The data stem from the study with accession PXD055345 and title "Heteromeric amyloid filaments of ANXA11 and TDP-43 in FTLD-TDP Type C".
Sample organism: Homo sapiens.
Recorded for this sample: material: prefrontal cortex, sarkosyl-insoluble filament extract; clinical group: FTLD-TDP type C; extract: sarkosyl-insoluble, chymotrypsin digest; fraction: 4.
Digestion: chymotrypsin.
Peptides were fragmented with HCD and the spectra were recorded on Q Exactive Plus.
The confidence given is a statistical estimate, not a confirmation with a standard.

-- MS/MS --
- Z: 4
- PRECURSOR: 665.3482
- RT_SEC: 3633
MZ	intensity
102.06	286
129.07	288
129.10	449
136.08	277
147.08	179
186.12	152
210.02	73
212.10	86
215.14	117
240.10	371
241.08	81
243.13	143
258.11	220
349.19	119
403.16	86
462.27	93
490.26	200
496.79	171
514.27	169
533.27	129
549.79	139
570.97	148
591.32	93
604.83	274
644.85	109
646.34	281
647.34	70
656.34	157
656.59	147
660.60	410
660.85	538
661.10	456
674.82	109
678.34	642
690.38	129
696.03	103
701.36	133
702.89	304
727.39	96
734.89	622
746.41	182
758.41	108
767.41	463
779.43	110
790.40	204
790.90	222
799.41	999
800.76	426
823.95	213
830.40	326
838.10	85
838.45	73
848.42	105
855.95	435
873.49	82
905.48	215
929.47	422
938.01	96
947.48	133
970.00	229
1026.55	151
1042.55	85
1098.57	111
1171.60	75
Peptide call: EQYGKIEVIEIM(+15.99)TDRGSGKKRGF as its M+1 isotope [99%]
Modified residues: oxidation on M12 | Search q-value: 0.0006 | Precursor neutral mass: 2657.364 Da (M+1 peak) | Order taken from the database: E1-Q2, T13-D14, R15-F23
Ions assigned:
496.79  y(9)++
604.83  y(11)++
678.34  y(12)++
734.89  y(13)++
490.26  y(13)+++
799.41  y(14)++
533.27  y(14)+++
855.95  y(15)++
570.97  y(15)+++
905.48  y(16)++
970.00  y(17)++
1026.55  y(18)++
727.39  y(19)+++
746.41  y(20)+++
800.76  y(21)+++
258.11  b(2)+
848.42  b(7)+
947.48  b(8)+
646.34  y(12)-CH4SO++
702.89  y(13)-CH4SO++
767.41  y(14)-CH4SO++
790.40  y(14)-H2O++
790.90  y(14)-NH3++
823.95  y(15)-CH4SO++
873.49  y(16)-CH4SO++
938.01  y(17)-CH4SO++
240.10  b(2)-H2O+
241.08  b(2)-NH3+
403.16  b(3)-H2O+
701.36  b(6)-H2O+
830.40  b(7)-H2O+
929.47  b(8)-H2O+
1042.55  b(9)-H2O+
1171.60  b(10)-H2O+
102.06  a(1)+
660.60  prec-H2O++++
660.85  prec-NH3++++
186.12  int. GK
215.14  int. IE-CO
243.13  int. IE
349.19  int. YGK
462.27  int. YGKI
136.08  imm Y
661.10  prec-NH3++++ 13C